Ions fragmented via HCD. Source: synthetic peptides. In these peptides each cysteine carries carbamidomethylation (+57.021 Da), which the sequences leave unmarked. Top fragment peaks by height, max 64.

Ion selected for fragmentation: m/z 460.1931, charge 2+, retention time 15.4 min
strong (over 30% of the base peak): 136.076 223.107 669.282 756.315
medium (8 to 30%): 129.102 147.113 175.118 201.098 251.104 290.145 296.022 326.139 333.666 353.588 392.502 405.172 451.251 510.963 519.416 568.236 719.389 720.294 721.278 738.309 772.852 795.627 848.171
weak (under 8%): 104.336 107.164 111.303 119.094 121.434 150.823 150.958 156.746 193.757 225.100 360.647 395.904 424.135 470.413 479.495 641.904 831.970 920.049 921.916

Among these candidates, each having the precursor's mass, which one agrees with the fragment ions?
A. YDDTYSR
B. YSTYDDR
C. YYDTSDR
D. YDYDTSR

B, i.e. YSTYDDR. Matching the b and y ions to the spectrum gives 2 for A, 7 for B, 3 for C and 2 for D.

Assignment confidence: very high
Interpreted peaks:
136.076 → imm(Y)
175.118 → y(1)
223.107 → a(2)
251.104 → b(2)
290.145 → y(2)
326.139 → y(5)-18^2
405.172 → y(3)
568.236 → y(4)
669.282 → y(5)
738.309 → y(6)-18
756.315 → y(6)